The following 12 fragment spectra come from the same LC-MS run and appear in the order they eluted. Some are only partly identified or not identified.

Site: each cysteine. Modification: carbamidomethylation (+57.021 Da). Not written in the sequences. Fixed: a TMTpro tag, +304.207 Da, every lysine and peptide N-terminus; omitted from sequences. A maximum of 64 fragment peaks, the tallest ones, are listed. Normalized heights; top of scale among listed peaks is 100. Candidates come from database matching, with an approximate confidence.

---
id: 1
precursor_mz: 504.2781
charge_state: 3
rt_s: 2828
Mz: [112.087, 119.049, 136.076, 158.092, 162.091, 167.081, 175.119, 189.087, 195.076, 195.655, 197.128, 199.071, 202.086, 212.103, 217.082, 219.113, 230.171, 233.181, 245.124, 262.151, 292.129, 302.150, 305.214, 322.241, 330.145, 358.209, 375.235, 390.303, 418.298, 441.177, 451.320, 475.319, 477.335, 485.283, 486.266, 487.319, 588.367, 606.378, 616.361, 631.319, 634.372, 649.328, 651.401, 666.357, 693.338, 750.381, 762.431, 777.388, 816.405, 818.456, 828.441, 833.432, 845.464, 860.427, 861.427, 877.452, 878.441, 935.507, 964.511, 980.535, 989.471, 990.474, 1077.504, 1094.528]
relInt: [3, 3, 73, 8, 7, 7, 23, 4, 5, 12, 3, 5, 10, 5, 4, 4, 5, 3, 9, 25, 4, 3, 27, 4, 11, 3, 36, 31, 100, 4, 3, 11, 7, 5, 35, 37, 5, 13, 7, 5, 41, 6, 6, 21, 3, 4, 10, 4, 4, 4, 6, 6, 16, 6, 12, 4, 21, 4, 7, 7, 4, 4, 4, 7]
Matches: {"ISEQT(-h2o)YQLSR": "fairly confident, 90%"}
Precursor error: +0.8 ppm | Organism: Rattus norvegicus
Annotation:
ion	m/z
immonium R-NH3	112.087
immonium Y	136.076
y1-NH3	158.092
y1	175.119
int. SE-CO	189.087
int. SE-H2O	199.071
int. QT(-h2o)	212.103
int. SE	217.082
y2-NH3	245.124
y2	262.151
int. YQ	292.129
tag ion	305.214
y3-NH3	358.209
y3	375.235
a1	390.303
b1	418.298
a2	477.335
y4-H2O	485.283
y4-NH3	486.266
b2-H2O	487.319
a3	606.378
b3-H2O	616.361
b3	634.372
y5-NH3	649.328
y5	666.357
b4	762.431
b5-NH3	828.441
b5	845.464
y7-NH3	860.427
y7	877.452
y8-NH3	989.471
y8-NH3 isotope	990.474

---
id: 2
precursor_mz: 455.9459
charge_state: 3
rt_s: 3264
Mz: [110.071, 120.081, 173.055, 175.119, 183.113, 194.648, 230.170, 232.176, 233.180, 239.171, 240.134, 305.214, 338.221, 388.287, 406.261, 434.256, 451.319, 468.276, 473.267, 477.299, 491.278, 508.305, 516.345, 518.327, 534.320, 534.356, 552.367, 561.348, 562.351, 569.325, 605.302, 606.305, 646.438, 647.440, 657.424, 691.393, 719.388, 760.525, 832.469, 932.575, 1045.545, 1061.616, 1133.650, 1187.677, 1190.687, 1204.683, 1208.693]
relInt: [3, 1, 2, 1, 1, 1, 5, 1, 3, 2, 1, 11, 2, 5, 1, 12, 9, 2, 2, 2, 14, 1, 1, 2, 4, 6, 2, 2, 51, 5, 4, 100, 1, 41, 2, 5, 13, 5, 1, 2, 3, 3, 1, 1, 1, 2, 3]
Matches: {"EGDLLT(-h2o)K": "fairly confident, 90%"}
Precursor error: -0.1 ppm
Annotation:
ion	m/z
int. GD	173.055
tag ion	305.214
a1	406.261
b1	434.256
y1	451.319
b2-H2O	473.267
b2	491.278
y2-H2O	516.345
y2	534.356
b3	606.305
y3	647.440
a4	691.393
b4	719.388
y4	760.525
b5	832.469
y6	932.575

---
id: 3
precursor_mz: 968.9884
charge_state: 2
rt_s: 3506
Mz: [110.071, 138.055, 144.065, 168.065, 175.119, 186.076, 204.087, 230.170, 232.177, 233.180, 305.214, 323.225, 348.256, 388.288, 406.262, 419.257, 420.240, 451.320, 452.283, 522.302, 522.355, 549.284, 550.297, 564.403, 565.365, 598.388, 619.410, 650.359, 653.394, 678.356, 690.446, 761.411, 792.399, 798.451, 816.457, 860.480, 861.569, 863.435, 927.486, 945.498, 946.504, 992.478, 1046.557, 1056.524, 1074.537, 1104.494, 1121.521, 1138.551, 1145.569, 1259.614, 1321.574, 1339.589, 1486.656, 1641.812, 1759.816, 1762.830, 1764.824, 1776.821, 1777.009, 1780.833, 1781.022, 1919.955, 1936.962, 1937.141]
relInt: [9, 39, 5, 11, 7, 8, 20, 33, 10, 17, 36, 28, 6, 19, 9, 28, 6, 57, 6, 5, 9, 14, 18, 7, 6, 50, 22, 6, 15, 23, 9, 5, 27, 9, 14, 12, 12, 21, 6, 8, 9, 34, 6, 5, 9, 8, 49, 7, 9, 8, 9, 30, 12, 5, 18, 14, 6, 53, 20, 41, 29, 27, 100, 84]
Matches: {"NMQNAEEW(diox)FK": "fairly confident, 90%"}
Precursor error: -1.2 ppm | Organism: Rattus norvegicus
Annotation:
ion	m/z
tag ion	305.214
b1	419.257
y1	451.320
a2	522.302
b2	550.297
y2	598.388
a3	650.359
b3	678.356
b4	792.399
y3-H2O	798.451
y3	816.457
b5	863.435
y4-H2O	927.486
y4	945.498
b6	992.478
y5-H2O	1056.524
y5	1074.537
b7-NH3	1104.494
b7	1121.521
y6	1145.569
y7	1259.614
b8-H2O	1321.574
b8	1339.589
b9	1486.656
precursor	1936.962

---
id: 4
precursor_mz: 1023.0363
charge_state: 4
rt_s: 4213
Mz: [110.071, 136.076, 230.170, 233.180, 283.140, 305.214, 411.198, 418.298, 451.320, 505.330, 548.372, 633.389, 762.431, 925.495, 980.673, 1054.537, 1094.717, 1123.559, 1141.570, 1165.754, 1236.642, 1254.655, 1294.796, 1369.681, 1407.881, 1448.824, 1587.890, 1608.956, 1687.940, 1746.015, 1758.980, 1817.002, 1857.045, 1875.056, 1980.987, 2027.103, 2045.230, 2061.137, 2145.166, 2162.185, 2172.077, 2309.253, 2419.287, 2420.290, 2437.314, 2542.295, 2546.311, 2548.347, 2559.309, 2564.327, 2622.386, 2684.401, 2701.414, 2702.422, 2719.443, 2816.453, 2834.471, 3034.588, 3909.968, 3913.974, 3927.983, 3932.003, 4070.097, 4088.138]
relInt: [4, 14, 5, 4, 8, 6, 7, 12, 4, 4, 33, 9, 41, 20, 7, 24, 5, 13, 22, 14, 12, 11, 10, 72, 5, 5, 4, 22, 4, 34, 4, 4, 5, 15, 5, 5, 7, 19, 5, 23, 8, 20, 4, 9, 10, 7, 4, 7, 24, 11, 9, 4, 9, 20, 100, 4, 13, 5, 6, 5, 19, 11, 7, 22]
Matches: {"LSQEYESIDPGQQFTWEHSNLEANKPK as its M+1 isotope": "confident, 99%"}
Annotation:
ion	m/z
immonium H	110.071
immonium Y	136.076
int. PGQ	283.140
tag ion	305.214
int. PGQQ	411.198
b1	418.298
y1	451.320
b2	505.330
y2	548.372
b3	633.389
b4	762.431
b5	925.495
y3	980.673
b6	1054.537
y4	1094.717
b7-H2O	1123.559
b7	1141.570
y5	1165.754
b8-H2O	1236.642
b8	1254.655
y6	1294.796
b9	1369.681
y7	1407.881
y9	1608.956
y10	1746.015
y11-H2O	1857.045
y11	1875.056
y12	2061.137
y13-NH3	2145.166
y13	2162.185
y14	2309.253
y15-H2O	2419.287
y15-NH3	2420.290
y15	2437.314
y16-NH3	2548.347
y17	2622.386
y18-H2O	2701.414
y18-NH3	2702.422
y18	2719.443
y19-H2O	2816.453
y19	2834.471
y21	3034.588
precursor	4088.138

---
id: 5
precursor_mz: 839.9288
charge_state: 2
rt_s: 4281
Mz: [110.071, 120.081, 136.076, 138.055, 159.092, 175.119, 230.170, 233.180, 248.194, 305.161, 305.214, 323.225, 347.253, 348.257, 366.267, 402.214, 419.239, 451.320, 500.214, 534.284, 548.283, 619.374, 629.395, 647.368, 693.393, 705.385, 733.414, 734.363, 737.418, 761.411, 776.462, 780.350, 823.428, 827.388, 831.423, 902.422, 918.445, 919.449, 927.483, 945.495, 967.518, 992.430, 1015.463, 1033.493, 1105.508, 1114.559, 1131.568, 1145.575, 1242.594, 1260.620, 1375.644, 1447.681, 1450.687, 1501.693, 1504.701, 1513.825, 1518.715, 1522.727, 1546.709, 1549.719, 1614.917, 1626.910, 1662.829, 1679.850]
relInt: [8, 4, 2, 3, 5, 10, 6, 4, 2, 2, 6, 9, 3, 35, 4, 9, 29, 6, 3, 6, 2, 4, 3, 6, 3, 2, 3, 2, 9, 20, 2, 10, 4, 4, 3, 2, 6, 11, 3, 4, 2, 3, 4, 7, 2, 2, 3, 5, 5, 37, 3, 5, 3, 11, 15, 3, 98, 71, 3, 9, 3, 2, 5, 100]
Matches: {"N(deam)NLNPSWEPFR": "tentative, 55%", "NN(deam)LNPSWEPFR": "tentative, 40%"}
Same sequence; the site is what is uncertain.
Organism: Rattus norvegicus
Annotation for the leading candidate:
ion	m/z
immonium F	120.081
immonium W	159.092
y1	175.119
y2-NH3	305.161
tag ion	305.214
y3-NH3	402.214
y3	419.239
int. PSWE	500.214
b2	534.284
y4	548.283
a3	619.374
b3	647.368
a4	733.414
y5	734.363
b4	761.411
precursor-NH3^2+	831.423
y7	918.445
b6-H2O	927.483
b6	945.495
y8-NH3	1015.463
b7	1131.568
y9	1145.575
b8	1260.620

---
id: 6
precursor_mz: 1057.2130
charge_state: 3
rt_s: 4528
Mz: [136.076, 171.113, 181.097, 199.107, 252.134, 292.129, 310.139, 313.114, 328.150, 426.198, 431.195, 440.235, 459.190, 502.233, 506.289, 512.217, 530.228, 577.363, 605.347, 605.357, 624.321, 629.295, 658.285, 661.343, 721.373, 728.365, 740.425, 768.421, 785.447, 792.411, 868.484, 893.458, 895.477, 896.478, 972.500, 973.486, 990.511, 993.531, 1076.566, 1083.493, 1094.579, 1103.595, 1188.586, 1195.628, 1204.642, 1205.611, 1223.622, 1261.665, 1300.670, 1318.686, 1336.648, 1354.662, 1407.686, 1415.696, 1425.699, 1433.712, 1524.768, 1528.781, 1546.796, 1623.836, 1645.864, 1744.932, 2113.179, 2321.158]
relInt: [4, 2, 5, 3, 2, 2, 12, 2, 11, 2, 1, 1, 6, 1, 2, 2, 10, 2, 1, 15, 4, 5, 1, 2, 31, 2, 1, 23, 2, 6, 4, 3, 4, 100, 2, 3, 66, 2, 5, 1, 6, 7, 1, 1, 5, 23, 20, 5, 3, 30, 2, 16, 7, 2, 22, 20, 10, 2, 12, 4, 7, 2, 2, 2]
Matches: {"SNVYQPTEMAVVLN(deam)GGTIPTAPPSHAGR": "confident, 99%"}
Precursor error: -0.8 ppm | Organism: Rattus norvegicus
Annotation:
ion	m/z
immonium Y	136.076
int. AV	171.113
int. PT-H2O	181.097
int. PT	199.107
int. YQ	292.129
int. PTE-H2O	310.139
int. PTE	328.150
int. EMAV	431.195
y4	440.235
int. PTEM	459.190
b2	506.289
int. PTEMA	530.228
a3	577.363
b3	605.357
y6	624.321
int. PTEMAV	629.295
y7	721.373
a4	740.425
b4	768.421
y8	792.411
a5	868.484
y9	893.458
b5	896.478
y10-H2O	972.500
y10-NH3	973.486
y10	990.511
b6	993.531
b7-H2O	1076.566
b7	1094.579
y11	1103.595
a8	1195.628
y12	1204.642
b8-H2O	1205.611
b8	1223.622
y13	1261.665
y14-H2O	1300.670
y14	1318.686
b9-H2O	1336.648
b9	1354.662
b10-H2O	1407.686
y15-H2O	1415.696
b10	1425.699
y15	1433.712
b11	1524.768
y16-H2O	1528.781
y16	1546.796
b12	1623.836
y17	1645.864
y18	1744.932

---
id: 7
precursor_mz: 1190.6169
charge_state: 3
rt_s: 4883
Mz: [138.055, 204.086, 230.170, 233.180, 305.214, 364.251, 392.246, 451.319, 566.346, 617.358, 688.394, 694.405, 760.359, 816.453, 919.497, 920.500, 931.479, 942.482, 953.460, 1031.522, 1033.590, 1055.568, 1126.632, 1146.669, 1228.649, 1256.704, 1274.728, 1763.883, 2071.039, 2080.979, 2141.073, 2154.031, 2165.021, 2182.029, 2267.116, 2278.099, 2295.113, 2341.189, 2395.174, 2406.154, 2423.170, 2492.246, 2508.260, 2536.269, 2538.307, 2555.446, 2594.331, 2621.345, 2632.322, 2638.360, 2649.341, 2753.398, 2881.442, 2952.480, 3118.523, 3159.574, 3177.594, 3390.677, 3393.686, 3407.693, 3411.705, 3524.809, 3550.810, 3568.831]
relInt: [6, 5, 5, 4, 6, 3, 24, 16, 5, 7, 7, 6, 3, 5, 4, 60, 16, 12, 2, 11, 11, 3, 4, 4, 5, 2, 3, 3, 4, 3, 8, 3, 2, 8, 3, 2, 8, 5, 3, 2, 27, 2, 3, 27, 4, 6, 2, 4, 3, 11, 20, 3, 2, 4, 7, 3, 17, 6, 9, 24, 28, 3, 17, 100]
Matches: unknown

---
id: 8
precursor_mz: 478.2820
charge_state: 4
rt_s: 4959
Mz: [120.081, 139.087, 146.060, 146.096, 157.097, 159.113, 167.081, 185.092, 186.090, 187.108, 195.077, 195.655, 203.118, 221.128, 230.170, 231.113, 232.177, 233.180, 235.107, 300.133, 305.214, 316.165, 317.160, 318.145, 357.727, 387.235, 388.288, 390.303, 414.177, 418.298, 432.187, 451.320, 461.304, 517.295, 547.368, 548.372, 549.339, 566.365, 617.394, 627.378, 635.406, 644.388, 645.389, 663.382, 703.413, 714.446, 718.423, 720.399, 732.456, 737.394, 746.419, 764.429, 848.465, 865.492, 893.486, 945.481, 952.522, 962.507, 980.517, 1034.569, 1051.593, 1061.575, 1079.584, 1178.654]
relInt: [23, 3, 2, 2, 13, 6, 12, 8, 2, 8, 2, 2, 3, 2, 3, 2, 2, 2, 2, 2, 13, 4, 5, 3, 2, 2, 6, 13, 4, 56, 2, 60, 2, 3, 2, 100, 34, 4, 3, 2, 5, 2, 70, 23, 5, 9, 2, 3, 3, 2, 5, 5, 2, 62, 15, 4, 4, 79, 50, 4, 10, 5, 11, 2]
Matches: {"IMNTFS(-h2o)VVPSPK": "leaning, 75%", "IMNT(-h2o)FSVVPSPK": "doubtful, 10%"}
Same sequence; the site is what is uncertain.
Annotation for the leading candidate:
ion	m/z
immonium F	120.081
int. PS-CO	157.097
int. PS-H2O	167.081
int. PS	185.092
int. TFS(-h2o)-H2O	300.133
tag ion	305.214
int. FS(-h2o)V	316.165
int. TFS(-h2o)	318.145
y4-H2O^2+	357.727
a1	390.303
b1	418.298
int. NTFS(-h2o)	432.187
y1	451.320
y2	548.372
b2	549.339
y3-H2O	617.394
y3	635.406
b3	663.382
y4-H2O	714.446
y4	732.456
b4-H2O	746.419
b4	764.429
b5-H2O	893.486
a6	952.522
b6-H2O	962.507
b6	980.517
a7	1051.593
b7-H2O	1061.575
b7	1079.584
b8	1178.654

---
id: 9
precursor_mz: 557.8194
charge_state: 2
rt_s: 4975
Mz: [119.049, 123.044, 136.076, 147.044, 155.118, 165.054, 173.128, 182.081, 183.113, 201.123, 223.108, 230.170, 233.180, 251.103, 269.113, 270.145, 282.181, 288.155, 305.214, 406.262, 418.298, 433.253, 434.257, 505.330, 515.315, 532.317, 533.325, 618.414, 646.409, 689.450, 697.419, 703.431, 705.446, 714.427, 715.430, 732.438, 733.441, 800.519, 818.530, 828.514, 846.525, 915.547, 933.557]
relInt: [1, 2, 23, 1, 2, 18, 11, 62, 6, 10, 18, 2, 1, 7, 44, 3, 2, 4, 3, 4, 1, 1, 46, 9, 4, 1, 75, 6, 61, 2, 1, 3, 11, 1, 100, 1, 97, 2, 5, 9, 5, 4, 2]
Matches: {"EVLSISY": "confident, 99%"}
Precursor error: +0.0 ppm
Annotation:
ion	m/z
immonium Y	136.076
int. LS-CO	173.128
y1	182.081
int. LS-H2O	183.113
int. LS	201.123
y2-H2O	251.103
y2	269.113
int. SIS-H2O	270.145
int. SIS	288.155
tag ion	305.214
a1	406.262
b1	434.257
a2	505.330
b2-H2O	515.315
b2	533.325
a3	618.414
b3	646.409
a4	705.446
b4-H2O	715.430
b4	733.441
a5	818.530
b5-H2O	828.514
b5	846.525
b6-H2O	915.547
b6	933.557

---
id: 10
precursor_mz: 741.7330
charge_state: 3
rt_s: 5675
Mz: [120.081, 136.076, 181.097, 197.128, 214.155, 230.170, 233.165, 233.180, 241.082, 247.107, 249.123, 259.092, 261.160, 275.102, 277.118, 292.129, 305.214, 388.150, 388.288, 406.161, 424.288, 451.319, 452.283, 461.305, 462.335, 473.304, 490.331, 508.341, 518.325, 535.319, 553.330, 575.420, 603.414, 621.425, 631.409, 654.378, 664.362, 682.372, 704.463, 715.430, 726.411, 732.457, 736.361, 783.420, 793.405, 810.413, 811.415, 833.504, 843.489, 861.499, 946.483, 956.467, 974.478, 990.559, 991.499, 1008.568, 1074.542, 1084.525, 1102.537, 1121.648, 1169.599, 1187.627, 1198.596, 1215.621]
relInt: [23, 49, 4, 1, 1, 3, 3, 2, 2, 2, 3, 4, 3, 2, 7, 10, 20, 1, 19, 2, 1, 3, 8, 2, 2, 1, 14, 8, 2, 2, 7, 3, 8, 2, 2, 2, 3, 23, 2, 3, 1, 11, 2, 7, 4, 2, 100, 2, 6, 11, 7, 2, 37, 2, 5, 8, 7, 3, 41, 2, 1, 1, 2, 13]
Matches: {"FTEEYQLFEE(-h2o)LGK": "leaning, 75%"}
Annotation:
ion	m/z
immonium F	120.081
immonium Y	136.076
int. LF-CO	233.165
int. EE(-h2o)	241.082
int. FE-CO	249.123
int. EE	259.092
int. LF	261.160
int. FE	277.118
int. YQ	292.129
tag ion	305.214
int. FEE(-h2o)	388.150
a1	424.288
y1	451.319
b1	452.283
y2-H2O	490.331
y2	508.341
b2-H2O	535.319
b2	553.330
y3-H2O	603.414
y3	621.425
a3	654.378
b3-H2O	664.362
b3	682.372
y4-NH3	715.430
y4	732.457
a4	783.420
b4-H2O	793.405
b4	811.415
y5-H2O	843.489
y5	861.499
a5	946.483
b5-H2O	956.467
b5	974.478
y6-H2O	990.559
y6	1008.568
a6	1074.542
b6-H2O	1084.525
b6	1102.537
y7	1121.648
a7	1187.627
b7-NH3	1198.596
b7	1215.621

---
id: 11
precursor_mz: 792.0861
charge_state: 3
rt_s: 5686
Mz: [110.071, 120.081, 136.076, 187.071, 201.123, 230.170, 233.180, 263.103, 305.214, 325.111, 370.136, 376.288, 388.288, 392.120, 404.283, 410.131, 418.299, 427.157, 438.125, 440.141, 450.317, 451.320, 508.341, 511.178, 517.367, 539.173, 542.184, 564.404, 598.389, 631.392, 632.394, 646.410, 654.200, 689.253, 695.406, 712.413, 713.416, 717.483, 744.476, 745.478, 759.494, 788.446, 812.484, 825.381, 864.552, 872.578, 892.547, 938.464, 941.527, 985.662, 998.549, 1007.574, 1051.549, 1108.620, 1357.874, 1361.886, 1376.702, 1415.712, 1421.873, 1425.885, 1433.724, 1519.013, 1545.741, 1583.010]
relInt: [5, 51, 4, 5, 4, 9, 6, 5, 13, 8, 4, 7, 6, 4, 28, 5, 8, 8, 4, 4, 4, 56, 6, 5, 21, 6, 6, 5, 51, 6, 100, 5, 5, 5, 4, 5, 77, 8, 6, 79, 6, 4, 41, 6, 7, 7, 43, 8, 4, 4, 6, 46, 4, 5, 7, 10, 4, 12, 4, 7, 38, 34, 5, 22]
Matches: {"VIDIFDTD(-h2o)GNGEVDFK": "leaning, 75%", "VIDIFDT(-h2o)DGNGEVDFK": "doubtful, 10%"}
Same sequence; the site is what is uncertain.
Organism: Rattus norvegicus
Annotation for the leading candidate:
ion	m/z
immonium F	120.081
int. GE	187.071
int. FD	263.103
tag ion	305.214
int. TD(-h2o)GN	370.136
a1	376.288
b1	404.283
y1	451.320
b2	517.367
y2	598.389
b3	632.394
y3-H2O	695.406
y3	713.416
a4	717.483
b4	745.478
y4	812.484
a5	864.552
b5	892.547
y5	941.527
y6	998.549
b6	1007.574
b7	1108.620
b10	1376.702
b11-H2O	1415.712
b11	1433.724
b12-NH3	1545.741

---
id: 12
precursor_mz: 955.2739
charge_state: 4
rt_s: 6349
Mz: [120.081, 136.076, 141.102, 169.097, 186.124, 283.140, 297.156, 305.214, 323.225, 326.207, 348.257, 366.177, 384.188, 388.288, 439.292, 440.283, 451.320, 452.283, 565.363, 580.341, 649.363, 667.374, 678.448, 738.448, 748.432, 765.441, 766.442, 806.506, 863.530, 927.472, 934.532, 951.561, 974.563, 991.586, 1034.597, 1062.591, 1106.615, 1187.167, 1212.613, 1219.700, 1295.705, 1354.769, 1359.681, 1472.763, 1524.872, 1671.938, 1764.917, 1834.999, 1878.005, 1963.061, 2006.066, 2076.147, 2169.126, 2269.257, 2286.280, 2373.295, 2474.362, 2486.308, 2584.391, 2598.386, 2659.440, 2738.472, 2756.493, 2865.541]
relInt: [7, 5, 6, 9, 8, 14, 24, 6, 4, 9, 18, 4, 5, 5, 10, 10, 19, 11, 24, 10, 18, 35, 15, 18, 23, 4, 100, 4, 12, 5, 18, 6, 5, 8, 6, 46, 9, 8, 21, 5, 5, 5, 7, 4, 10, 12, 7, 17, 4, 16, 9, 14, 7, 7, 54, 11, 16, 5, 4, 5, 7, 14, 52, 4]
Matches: not identified

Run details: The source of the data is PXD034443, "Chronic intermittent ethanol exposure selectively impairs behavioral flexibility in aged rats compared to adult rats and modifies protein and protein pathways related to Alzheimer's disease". The specimen is from Rattus norvegicus. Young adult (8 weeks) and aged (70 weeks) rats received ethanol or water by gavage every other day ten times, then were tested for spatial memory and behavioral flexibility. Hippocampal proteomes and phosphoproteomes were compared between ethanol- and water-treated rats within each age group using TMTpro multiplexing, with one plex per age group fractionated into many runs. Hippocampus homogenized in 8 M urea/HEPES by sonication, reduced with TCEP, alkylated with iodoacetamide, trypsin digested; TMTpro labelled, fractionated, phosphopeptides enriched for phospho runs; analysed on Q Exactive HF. enzyme=trypsin. For these measurements the instrument was Q Exactive HF.